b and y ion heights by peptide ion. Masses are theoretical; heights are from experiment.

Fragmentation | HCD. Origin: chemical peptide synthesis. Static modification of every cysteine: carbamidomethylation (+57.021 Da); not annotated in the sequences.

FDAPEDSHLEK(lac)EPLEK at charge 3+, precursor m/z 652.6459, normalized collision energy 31
(147.113;339) = y1
(263.103;999) = b2
(276.155;248) = y2
(308.171;53) = y5++
(334.140;178) = b3
(408.229;106) = y6++
(486.292;411) = y4
(529.292;28) = y8++
(597.822;18) = y9++
(615.335;106) = y5
(641.338;81) = y10++
(698.851;71) = y11++
(763.373;77) = y12++
(811.899;541) = y13++
(815.451;99) = y6
(840.891;46) = b14++
(847.418;323) = y14++
(904.931;26) = y15++
(944.494;97) = y7
(1057.578;151) = y8
(1141.480;6) = b10
(1194.636;63) = y9
(1525.738;34) = y12

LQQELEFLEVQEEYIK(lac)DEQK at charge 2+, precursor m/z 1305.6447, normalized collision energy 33
(147.113;90) = y1
(242.150;613) = b2
(275.171;203) = y2
(370.208;317) = b3
(404.214;155) = y3
(499.251;394) = b4
(519.241;550) = y4
(612.335;72) = b5
(719.357;999) = y5
(741.378;136) = b6
(832.441;360) = y6
(888.446;150) = b7
(995.504;350) = y7
(1124.547;201) = y8
(1253.590;197) = y9
(1381.648;155) = y10
(1480.717;256) = y11
(1609.759;174) = y12

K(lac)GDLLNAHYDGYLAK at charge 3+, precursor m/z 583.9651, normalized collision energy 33
(147.113;999) = y1
(218.150;454) = y2
(258.145;282) = b2
(331.234;107) = y3
(373.172;292) = b3
(483.738;247) = y8++
(519.256;175) = y9++
(576.278;126) = y10++
(628.799;139) = b11++
(632.820;162) = y11++
(666.346;151) = y6
(746.875;188) = y13++
(775.386;295) = y14++
(829.409;275) = y7
(966.468;154) = y8
(1151.548;117) = y10

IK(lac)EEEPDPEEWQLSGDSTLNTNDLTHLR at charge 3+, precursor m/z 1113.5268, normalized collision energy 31
(175.119;200) = y1
(288.203;79) = y2
(314.207;999) = b2
(425.262;153) = y3
(434.735;2) = y7++
(443.250;484) = b3
(526.310;134) = y4
(570.259;9) = b9++
(572.293;309) = b4
(598.823;40) = y10++
(634.780;12) = b10++
(639.394;198) = y5
(649.347;40) = y11++
(692.863;44) = y12++
(701.335;389) = b5
(727.820;14) = b11++
(750.376;5) = y13++
(754.421;61) = y6
(778.887;75) = y14++
(798.388;17) = b6
(822.403;111) = y15++
(848.391;7) = b13++
(868.464;103) = y7
(878.945;109) = y16++
(891.907;14) = b14++
(913.415;114) = b7
(920.418;12) = b15++
(942.974;5) = y17++
(969.511;143) = y8
(1010.468;15) = b8
(1036.014;115) = y18++
(1083.554;177) = y9
(1100.535;42) = y19++
(1139.510;41) = b9
(1165.056;2) = y20++
(1196.638;98) = y10
(1213.583;643) = y21++
(1268.553;43) = b10
(1271.096;59) = y22++
(1293.080;3) = b22++
(1297.686;36) = y11
(1319.623;572) = y23++
(1350.593;5) = b23++
(1384.144;39) = y24++
(1384.718;98) = y12
(1448.665;182) = y25++
(1454.632;24) = b11
(1499.745;11) = y13
(1513.187;332) = y26++
(1556.766;122) = y14
(1582.691;17) = b12
(1613.245;14) = y27++
(1643.798;195) = y15
(1695.775;24) = b13
(1756.882;17) = y16
(1884.941;57) = y17

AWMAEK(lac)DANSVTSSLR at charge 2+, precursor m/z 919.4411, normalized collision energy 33
(175.119;250) = y1
(258.124;999) = b2
(288.203;51) = y2
(375.235;76) = y3
(389.164;247) = b3
(460.201;117) = b4
(462.267;133) = y4
(563.315;288) = y5
(589.244;57) = b5
(662.383;104) = y6
(749.415;193) = y7
(863.458;325) = y8
(934.495;525) = y9
(1049.522;743) = y10
(1249.638;620) = y11
(1378.681;505) = y12
(1449.718;666) = y13
(1580.758;260) = y14

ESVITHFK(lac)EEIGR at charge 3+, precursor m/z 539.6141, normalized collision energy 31
(175.119;438) = y1
(217.082;118) = b2
(232.140;210) = y2
(237.637;26) = y4++
(302.158;49) = y5++
(334.174;125) = b6++
(345.224;275) = y3
(474.267;183) = y4
(507.766;8) = b8++
(544.280;640) = y8++
(594.804;999) = y9++
(603.310;385) = y5
(636.809;153) = b10++
(651.346;757) = y10++
(667.341;41) = b6
(693.351;57) = b11++
(700.880;267) = y11++
(721.862;16) = b12++
(744.396;91) = y12++
(803.426;181) = y6
(950.494;649) = y7
(1087.553;129) = y8

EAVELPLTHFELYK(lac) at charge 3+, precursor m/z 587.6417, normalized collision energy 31
(110.071;120) = y1++
(201.087;280) = b2
(300.155;109) = b3
(454.729;22) = y6++
(505.253;221) = y7++
(561.795;72) = y8++
(610.322;999) = y9++
(624.324;44) = y4
(666.864;264) = y10++
(690.364;10) = b12++
(731.385;32) = y11++
(771.392;212) = y5
(816.438;27) = y13++
(908.451;150) = y6
(1009.499;297) = y7
(1122.583;19) = y8
(1219.636;88) = y9
(1332.720;8) = y10

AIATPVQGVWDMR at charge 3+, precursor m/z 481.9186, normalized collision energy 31
(175.119;539) = y1
(185.128;519) = b2
(256.166;166) = b3
(304.136;44) = y4++
(306.159;999) = y2
(357.213;188) = b4
(421.186;325) = y3
(446.211;122) = y7++
(454.266;137) = b5
(495.745;20) = y8++
(544.271;97) = y9++
(553.334;81) = b6
(607.266;754) = y4
(630.314;14) = y11++
(681.393;7) = b7
(686.856;25) = y12++
(706.334;72) = y5
(738.414;86) = b8
(763.356;804) = y6
(837.483;31) = b9
(891.414;302) = y7
(990.483;63) = y8
(1087.535;28) = y9

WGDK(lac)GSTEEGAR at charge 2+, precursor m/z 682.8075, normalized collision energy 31
(175.119;389) = y1
(244.108;97) = b2
(246.156;19) = y2
(303.178;149) = y3
(359.135;145) = b3
(375.175;11) = y7++
(432.220;128) = y4
(503.744;36) = y9++
(559.251;68) = b4
(561.257;80) = y10++
(561.263;80) = y5
(589.768;18) = y11++
(616.273;11) = b5
(662.310;128) = y6
(703.305;20) = b6
(749.342;296) = y7
(806.364;999) = y8
(1006.480;312) = y9
(1121.507;151) = y10
(1178.528;298) = y11

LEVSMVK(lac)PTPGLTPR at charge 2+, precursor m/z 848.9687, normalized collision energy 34
(175.119;90) = y1
(243.134;225) = b2
(272.172;57) = y2
(342.202;56) = b3
(373.219;27) = y3
(429.234;29) = b4
(430.233;20) = b7++
(560.275;60) = b5
(640.378;115) = y6
(659.343;17) = b6
(741.425;17) = y7
(838.478;999) = y8
(1038.594;407) = y9
(1137.663;255) = y10
(1268.703;59) = y11
(1355.735;103) = y12
(1454.804;58) = y13

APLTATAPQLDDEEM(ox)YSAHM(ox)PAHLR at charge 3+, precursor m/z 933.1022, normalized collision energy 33
(169.097;580) = b2
(175.119;349) = y1
(282.181;218) = b3
(288.203;147) = y2
(383.229;384) = b4
(425.262;150) = y3
(439.227;39) = y7++
(454.266;167) = b5
(496.299;38) = y4
(518.261;33) = y9++
(555.314;164) = b6
(593.352;999) = y5
(626.351;123) = b7
(673.311;27) = y11++
(740.387;199) = y6
(802.353;35) = y13++
(859.867;28) = y14++
(877.446;146) = y7
(917.380;68) = y15++
(948.483;96) = y8
(973.922;104) = y16++
(1029.460;29) = b19++
(1035.515;163) = y9
(1037.952;55) = y17++
(1086.478;533) = y18++
(1121.996;98) = y19++
(1172.520;93) = y20++
(1198.579;122) = y10
(1208.039;62) = y21++
(1258.563;84) = y22++
(1345.614;40) = y11
(1474.657;36) = y12
(1603.699;57) = y13

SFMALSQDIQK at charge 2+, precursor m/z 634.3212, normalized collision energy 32
(147.113;145) = y1
(235.108;999) = b2
(275.171;239) = y2
(316.174;54) = y5++
(359.690;4) = y6++
(366.148;448) = b3
(388.255;156) = y3
(437.185;200) = b4
(451.751;6) = y8++
(503.282;161) = y4
(517.271;20) = y9++
(550.269;31) = b5
(590.805;1) = y10++
(631.341;120) = y5
(637.301;8) = b6
(718.373;699) = y6
(831.457;519) = y7
(880.387;7) = b8
(902.494;509) = y8
(1033.535;292) = y9
(1121.530;1) = b10
(1180.603;1) = y10

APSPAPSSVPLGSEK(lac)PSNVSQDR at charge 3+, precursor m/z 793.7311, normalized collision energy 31
(169.097;21) = b2
(175.119;55) = y1
(256.129;27) = b3
(290.146;1) = y2
(353.182;32) = b4
(424.219;20) = b5
(451.720;74) = y8++
(505.237;72) = y4
(521.272;6) = b6
(551.778;20) = y9++
(604.305;25) = y5
(608.304;16) = b7
(616.299;11) = y10++
(688.326;2) = y12++
(695.336;17) = b8
(718.348;39) = y6
(794.404;999) = b9
(805.380;37) = y7
(886.445;6) = y16++
(902.433;335) = y8
(978.487;2) = y18++
(1004.541;7) = b11
(1061.563;8) = b12
(1102.549;32) = y9
(1148.595;2) = b13
(1231.591;4) = y10
(1277.637;36) = b14
(1375.645;4) = y12
(1477.753;8) = b15
(1488.729;3) = y13
(1585.782;2) = y14

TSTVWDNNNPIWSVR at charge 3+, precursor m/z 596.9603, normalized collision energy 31
(175.119;220) = y1
(189.087;205) = b2
(274.153;3) = y4++
(274.187;112) = y2
(290.135;124) = b3
(361.219;388) = y3
(379.221;311) = y6++
(389.203;69) = b4
(436.243;50) = y7++
(547.299;999) = y4
(575.282;54) = b5
(660.383;213) = y5
(690.309;23) = b6
(700.839;12) = y11++
(757.436;841) = y6
(804.352;36) = b7
(844.413;8) = y14++
(871.478;111) = y7
(918.395;31) = b8
(985.521;18) = y8
(1032.438;61) = b9
(1099.564;7) = y9
(1214.591;66) = y10